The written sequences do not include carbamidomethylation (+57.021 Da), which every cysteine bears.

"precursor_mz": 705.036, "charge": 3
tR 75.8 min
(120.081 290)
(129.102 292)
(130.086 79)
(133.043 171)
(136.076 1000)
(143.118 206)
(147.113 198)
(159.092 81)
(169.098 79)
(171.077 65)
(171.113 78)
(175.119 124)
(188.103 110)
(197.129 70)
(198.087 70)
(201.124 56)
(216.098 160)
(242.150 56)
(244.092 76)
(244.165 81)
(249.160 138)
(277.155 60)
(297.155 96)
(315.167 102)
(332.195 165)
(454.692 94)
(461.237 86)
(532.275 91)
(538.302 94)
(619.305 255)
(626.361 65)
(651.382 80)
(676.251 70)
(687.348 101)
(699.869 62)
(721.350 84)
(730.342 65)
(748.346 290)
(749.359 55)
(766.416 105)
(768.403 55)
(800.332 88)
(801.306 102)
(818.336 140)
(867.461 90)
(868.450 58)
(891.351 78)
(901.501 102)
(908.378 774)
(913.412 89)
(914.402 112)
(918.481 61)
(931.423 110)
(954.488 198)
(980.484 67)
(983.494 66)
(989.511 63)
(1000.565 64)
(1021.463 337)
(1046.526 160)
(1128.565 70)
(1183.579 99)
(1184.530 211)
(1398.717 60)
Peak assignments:
175.119 → y1+
538.302 → y4+
651.382 → y5+
766.416 → y6+
867.461 → y7+
954.488 → y8+
249.160 → b4++
626.361 → b5+
989.511 → b8+
1046.526 → b9+
120.081 → b2-NH3++
136.076 → immonium Y
Leading candidate: VRLQEFTDGLSTDIYTVR (0.99)
PTMs: none; Elemental formula: C93H149N25O31; Monoisotopic mass: 2112.0851 Da; Matched intensity: 28%; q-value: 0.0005
Probably mixed in: NTVMEDAGLYICESAEGQK, 3+, precursor 705.65. Ions: y1+ 147.113, b2+ 216.098, b3+ 315.167, y3+ 332.195, y4+ 461.237, y5+ 532.275, y6+ 619.305, y7+ 748.346, b8+ 818.336, y8+ 908.378, b9+ 931.423, y9+ 1021.463, y10+ 1184.530

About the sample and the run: Sampled organism(s): Dicentrarchus labrax. Experimental condition: material: blood serum. Digestion was done with trypsin. The instrument in this experiment was Orbitrap Exploris 480.